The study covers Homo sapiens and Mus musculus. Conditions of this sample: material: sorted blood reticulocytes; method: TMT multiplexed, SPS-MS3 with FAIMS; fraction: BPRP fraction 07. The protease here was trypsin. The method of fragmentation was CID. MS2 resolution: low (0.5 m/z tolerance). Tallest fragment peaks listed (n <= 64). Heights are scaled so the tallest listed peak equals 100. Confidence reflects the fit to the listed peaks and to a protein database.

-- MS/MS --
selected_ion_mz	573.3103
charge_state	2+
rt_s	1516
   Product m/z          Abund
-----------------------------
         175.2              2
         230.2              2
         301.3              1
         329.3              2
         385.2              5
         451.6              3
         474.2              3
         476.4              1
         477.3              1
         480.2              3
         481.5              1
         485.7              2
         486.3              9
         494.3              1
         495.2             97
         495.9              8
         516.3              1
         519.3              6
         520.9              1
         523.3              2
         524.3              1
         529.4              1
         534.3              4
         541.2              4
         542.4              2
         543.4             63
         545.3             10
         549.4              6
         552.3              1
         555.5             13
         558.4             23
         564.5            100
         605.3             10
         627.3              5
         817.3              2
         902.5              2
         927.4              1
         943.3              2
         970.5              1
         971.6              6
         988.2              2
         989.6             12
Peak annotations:
- 175.2: y1 +R
- 519.3: y5
- 329.3: b1 +(tmt)-V
- 627.3: b3 +FE(na)
- 971.6: b7
- 564.5: precursor-18^2+
Top hit: (tmt)-VFEVSASR + a sodium ion in place of a proton (+21.982 Da) (site open)
Estimated probability: 35%
Could also be: anything else, 65%
Neutral mass: 1144.606 Da